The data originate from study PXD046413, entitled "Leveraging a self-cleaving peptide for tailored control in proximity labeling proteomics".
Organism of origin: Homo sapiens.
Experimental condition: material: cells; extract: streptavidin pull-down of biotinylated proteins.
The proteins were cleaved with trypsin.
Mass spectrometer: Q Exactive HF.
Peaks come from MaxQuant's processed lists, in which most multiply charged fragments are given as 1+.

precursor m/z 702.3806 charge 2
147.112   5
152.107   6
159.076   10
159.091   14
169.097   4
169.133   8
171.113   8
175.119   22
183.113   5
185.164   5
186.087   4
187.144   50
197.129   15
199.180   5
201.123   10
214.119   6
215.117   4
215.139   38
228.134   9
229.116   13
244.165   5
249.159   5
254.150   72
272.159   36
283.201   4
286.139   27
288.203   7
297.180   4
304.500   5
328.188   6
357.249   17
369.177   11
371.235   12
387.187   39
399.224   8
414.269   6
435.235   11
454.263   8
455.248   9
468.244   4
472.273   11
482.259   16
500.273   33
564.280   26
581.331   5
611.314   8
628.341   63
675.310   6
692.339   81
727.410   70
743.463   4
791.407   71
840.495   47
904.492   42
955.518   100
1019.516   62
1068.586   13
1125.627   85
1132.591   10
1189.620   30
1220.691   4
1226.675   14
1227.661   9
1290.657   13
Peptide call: ITGLDLVQEM(ox)IR (99%)
Mods: oxidation on M10; Error: -1.7 ppm; Matched intensity: 86%; Backbone bonds with an ion: 11 of 11; Protein's organism: Homo sapiens; Neutral mass: 1402.747 Da
Fragment matches: internal TG = 159.076; internal GL = 171.113; y1 = 175.119; a2 = 187.144; b2-H2O = 197.129; internal LD-CO = 201.123; b2 = 215.139; internal VQ = 228.134; internal LD = 229.116; a3 = 244.165; b3-H2O = 254.150; b3 = 272.159; internal GLD = 286.139; y2 = 288.203; internal DLV = 328.188; internal TGLD = 387.187; internal GLDL = 399.224; y3 = 435.235; a5 = 472.273; b5-H2O = 482.259; b5 = 500.273; y4 = 564.280; y5-CH4SO = 628.341; y5-NH3 = 675.310; y5 = 692.339; y6-CH4SO = 727.410; y6 = 791.407; y7-CH4SO = 840.495; y7 = 904.492; y8-CH4SO = 955.518; y8 = 1019.516; y10-CH4SO = 1125.627; y9 = 1132.591; y10 = 1189.620; y11-CH4SO = 1226.675; y11 = 1290.657